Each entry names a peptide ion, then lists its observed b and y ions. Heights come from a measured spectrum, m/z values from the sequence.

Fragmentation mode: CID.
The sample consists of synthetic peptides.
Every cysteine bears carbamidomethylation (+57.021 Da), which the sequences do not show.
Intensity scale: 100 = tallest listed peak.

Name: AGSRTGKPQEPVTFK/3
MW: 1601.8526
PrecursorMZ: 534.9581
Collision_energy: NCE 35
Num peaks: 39
198.118 3 y3²⁺
216.098 2 b3
237.127 1 b5²⁺
294.181 15 y2
296.179 2 y5²⁺
329.685 4 b7²⁺
372.199 8 b4
378.212 8 b8²⁺
395.229 14 y3
424.729 9 y7²⁺
442.241 12 b9²⁺
473.247 66 b5
473.256 66 y8²⁺
494.297 10 y4
506.762 29 b10²⁺
530.268 6 b6
537.303 1 y9²⁺
555.289 6 b11²⁺
565.814 4 y10²⁺
591.350 49 y5
604.823 19 b12²⁺
616.338 13 y11²⁺
655.347 49 b13²⁺
658.363 100 b7
720.393 43 y6
728.881 66 b14²⁺
737.904 30 y13²⁺
755.416 2 b8
766.415 6 y14²⁺
848.451 7 y7
883.474 4 b9
945.504 14 y8
1012.517 8 b10
1073.599 1 y9
1109.570 1 b11
1130.620 1 y10
1208.638 1 b12
1231.668 1 y11
1309.686 1 b13

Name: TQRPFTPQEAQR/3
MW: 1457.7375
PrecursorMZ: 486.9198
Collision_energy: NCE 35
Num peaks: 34
152.092 1 y2²⁺
175.119 1 y1
230.114 4 b2
242.137 1 b4²⁺
252.132 1 y4²⁺
303.178 2 y2
315.672 1 b5²⁺
316.162 1 y5²⁺
364.688 100 y6²⁺
366.195 28 b6²⁺
374.215 8 y3
386.215 5 b3
414.722 3 b7²⁺
415.212 6 y7²⁺
478.751 8 b8²⁺
483.267 1 b4
503.257 19 y4
537.272 5 y9²⁺
543.272 9 b9²⁺
578.791 2 b10²⁺
615.323 19 y10²⁺
630.336 5 b5
631.316 8 y5
642.820 2 b11²⁺
679.352 2 y11²⁺
728.369 21 y6
731.383 38 b6
828.436 1 b7
829.416 1 y7
956.495 1 b8
976.485 1 y8
1073.537 1 y9
1085.537 1 b9
1156.575 1 b10

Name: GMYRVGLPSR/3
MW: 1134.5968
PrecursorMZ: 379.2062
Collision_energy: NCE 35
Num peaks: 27
131.579 1 y2²⁺
175.119 1 y1
180.106 23 y3²⁺
189.069 10 b2
236.648 1 y4²⁺
254.620 1 b4²⁺
262.151 5 y2
265.158 1 y5²⁺
304.155 4 b5²⁺
314.692 1 y6²⁺
332.665 7 b6²⁺
352.133 6 b3
359.204 65 y3
389.207 33 b7²⁺
392.743 4 y7²⁺
437.734 6 b8²⁺
472.288 2 y4
474.275 100 y8²⁺
481.250 1 b9²⁺
508.234 2 b4
529.309 4 y5
539.795 1 y9²⁺
607.302 2 b5
628.378 1 y6
664.324 2 b6
777.408 9 b7
874.460 1 b8

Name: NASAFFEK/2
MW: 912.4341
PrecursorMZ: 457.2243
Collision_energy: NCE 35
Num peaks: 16
147.113 1 y1
186.087 32 b2
273.119 4 b3
276.155 2 y2
321.168 1 y5²⁺
344.156 2 b4
364.684 1 y6²⁺
400.203 3 y7²⁺
423.224 4 y3
491.225 1 b5
570.292 13 y4
638.293 1 b6
641.329 23 y5
728.361 100 y6
767.336 2 b7
799.398 4 y7

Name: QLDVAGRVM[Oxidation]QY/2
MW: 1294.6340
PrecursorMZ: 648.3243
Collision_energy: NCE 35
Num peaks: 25
182.081 1 y1
242.150 8 b2
310.140 21 y2
357.177 13 b3
385.187 1 y6²⁺
420.705 4 y7²⁺
456.245 17 b4
457.175 37 y3
470.239 8 y8²⁺
493.758 8 b9²⁺
527.282 24 b5
556.244 20 y4
557.787 74 b10²⁺
584.295 5 y10²⁺
584.304 5 b6
712.345 12 y5
740.405 17 b7
769.366 94 y6
839.473 26 b8
840.403 100 y7
939.472 19 y8
986.509 27 b9
1054.499 36 y9
1114.567 2 b10
1167.583 1 y10

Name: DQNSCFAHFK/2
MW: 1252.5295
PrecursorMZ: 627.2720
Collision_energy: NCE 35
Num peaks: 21
244.093 26 b2
294.181 32 y2
325.176 1 y5²⁺
358.136 7 b3
405.192 1 y6²⁺
431.240 35 y3
445.168 9 b4
448.708 3 y7²⁺
480.685 1 b8²⁺
502.277 32 y4
505.729 31 y8²⁺
569.759 76 y9²⁺
605.198 16 b5
649.346 26 y5
752.267 5 b6
809.376 45 y6
823.304 9 b7
896.408 68 y7
960.363 56 b8
1010.451 100 y8
1107.431 24 b9

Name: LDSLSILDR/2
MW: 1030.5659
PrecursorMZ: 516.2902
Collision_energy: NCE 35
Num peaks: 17
175.119 5 y1
229.118 23 b2
290.146 15 y2
302.177 1 y5²⁺
316.150 10 b3
358.719 1 y6²⁺
402.235 5 y7²⁺
403.230 38 y3
429.234 14 b4
459.748 1 y8²⁺
603.346 100 y5
629.350 11 b6
716.430 11 y6
742.435 6 b7
803.462 67 y7
857.461 3 b8
918.489 8 y8

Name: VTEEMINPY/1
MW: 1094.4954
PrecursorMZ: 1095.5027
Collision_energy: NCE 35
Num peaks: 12
330.166 1 b3
393.177 7 y3
459.209 3 b4
506.261 2 y4
590.249 13 b5
637.301 2 y5
703.333 37 b6
766.344 3 y6
817.376 100 b7
895.387 2 y7
914.429 7 b8
996.434 1 y8

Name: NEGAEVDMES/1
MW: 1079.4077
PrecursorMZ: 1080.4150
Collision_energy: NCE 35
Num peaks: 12
372.151 2 b4
481.160 2 y4
501.194 12 b5
580.228 2 y5
600.262 18 b6
709.271 8 y6
715.289 35 b7
780.308 3 y7
837.329 11 y8
846.330 19 b8
966.372 5 y9
975.372 100 b9

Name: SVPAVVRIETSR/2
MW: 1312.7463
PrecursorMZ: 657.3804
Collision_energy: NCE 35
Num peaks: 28
187.108 1 b2
262.151 2 y2
284.160 2 b3
355.198 2 b4
355.221 2 b7²⁺
363.199 33 y3
381.217 1 y6²⁺
430.751 2 y7²⁺
454.266 2 b5
476.285 1 b9²⁺
480.285 3 y8²⁺
492.241 8 y4
515.804 1 y9²⁺
553.334 1 b6
564.330 100 y10²⁺
570.325 1 b11²⁺
605.325 15 y5
613.864 1 y11²⁺
709.436 5 b7
761.426 1 y6
822.520 3 b8
860.495 4 y7
951.562 44 b9
959.563 1 y8
1030.600 1 y9
1052.610 2 b10
1127.653 5 y10
1139.642 8 b11